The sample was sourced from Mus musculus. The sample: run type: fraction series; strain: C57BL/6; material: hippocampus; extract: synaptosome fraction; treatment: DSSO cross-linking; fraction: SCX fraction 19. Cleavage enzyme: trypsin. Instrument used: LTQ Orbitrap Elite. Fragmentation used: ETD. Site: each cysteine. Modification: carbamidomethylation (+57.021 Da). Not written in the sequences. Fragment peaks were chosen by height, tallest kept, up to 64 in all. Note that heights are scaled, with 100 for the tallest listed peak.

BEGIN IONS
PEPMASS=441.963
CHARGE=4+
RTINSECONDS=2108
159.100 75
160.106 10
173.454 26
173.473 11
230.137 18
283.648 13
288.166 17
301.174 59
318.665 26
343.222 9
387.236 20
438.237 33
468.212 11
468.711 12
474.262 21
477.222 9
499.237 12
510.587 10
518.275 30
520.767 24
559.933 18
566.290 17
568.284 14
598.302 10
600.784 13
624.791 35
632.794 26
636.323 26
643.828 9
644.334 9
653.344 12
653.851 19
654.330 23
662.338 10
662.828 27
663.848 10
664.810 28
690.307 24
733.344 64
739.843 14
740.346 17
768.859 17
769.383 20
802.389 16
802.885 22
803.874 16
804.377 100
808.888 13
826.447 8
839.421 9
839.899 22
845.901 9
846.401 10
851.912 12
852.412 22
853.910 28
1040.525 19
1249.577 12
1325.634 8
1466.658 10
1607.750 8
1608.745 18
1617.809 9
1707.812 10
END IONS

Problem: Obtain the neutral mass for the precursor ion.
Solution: Evaluating 4 × (m/z − 1.00728) gives 1763.823 Da.

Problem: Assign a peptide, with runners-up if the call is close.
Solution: AAQVMGPPDRCQHAAR [secure, 99%]

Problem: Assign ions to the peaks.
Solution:
z1	159.100
c2	160.106
z2	230.137
z5^2	283.648
c3	288.166
z3	301.174
c4	387.236
z4	438.237
c5	518.275
c10^2	520.767
z15^3	559.933
z5	566.290
c11^2	600.784
z11^2	624.791
c12^2	664.810
z12^2	690.307
c13^2	733.344
z13^2	739.843
z13^2 M+1	740.346
c14^2	768.859
z14^2	803.874
c15^2	804.377
c10	1040.525
z11+1	1249.577
c15	1607.750

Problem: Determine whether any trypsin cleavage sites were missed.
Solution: 1 in total, after R10.

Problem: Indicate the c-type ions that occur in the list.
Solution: c2, c3, c4, c5, c10, c11, c12, c13, c14 and c15.

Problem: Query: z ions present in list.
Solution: z1, z2, z3, z4, z5, z11, z12, z13, z14 and z15.

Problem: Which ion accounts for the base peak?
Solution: At m/z 804.377: c15^2, corresponding to the first 15 residues (AAQVMGPPDRCQHAA), charge 2+.